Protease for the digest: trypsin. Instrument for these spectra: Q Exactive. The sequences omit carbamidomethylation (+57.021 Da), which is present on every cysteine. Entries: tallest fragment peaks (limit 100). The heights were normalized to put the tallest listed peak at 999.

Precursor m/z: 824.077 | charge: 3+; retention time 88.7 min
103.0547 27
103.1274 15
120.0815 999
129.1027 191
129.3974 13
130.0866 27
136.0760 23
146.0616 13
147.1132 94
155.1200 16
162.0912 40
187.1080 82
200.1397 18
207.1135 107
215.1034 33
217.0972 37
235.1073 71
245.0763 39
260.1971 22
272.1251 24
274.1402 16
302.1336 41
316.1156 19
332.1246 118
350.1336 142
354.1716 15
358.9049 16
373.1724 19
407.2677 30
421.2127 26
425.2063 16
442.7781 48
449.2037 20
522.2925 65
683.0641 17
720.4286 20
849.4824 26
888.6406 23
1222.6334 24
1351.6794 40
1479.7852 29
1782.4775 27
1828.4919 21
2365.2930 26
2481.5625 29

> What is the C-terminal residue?
Lysine, i.e. K.

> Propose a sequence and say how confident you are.
FSDVAGVDEAKEELMEVVDFLK
Probability: 0.99
Next best: none close

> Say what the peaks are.
immonium F: 120.0815
y1-H2O: 129.1027
y1-NH3: 130.0866
y1: 147.1132
internal DV-CO: 187.1080
internal AK: 200.1397
a2: 207.1135
internal DV: 215.1034
b2-H2O: 217.0972
b2: 235.1073
internal DE: 245.0763
y2: 260.1971
internal GVD: 272.1251
internal SDV: 302.1336
internal DEA: 316.1156
b3-H2O: 332.1246
b3: 350.1336
internal SDVA: 373.1724
y3: 407.2677
b4: 449.2037
y4: 522.2925
y6: 720.4286
y7: 849.4824
y10: 1222.6334
y11: 1351.6794
y12: 1479.7852

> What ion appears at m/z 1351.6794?
The annotation at m/z 1351.6794 is y11, which stands for the last 11 residues (EELMEVVDFLK), charge 1+.

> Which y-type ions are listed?
y1, y2, y3, y4, y6, y7, y10, y11 and y12.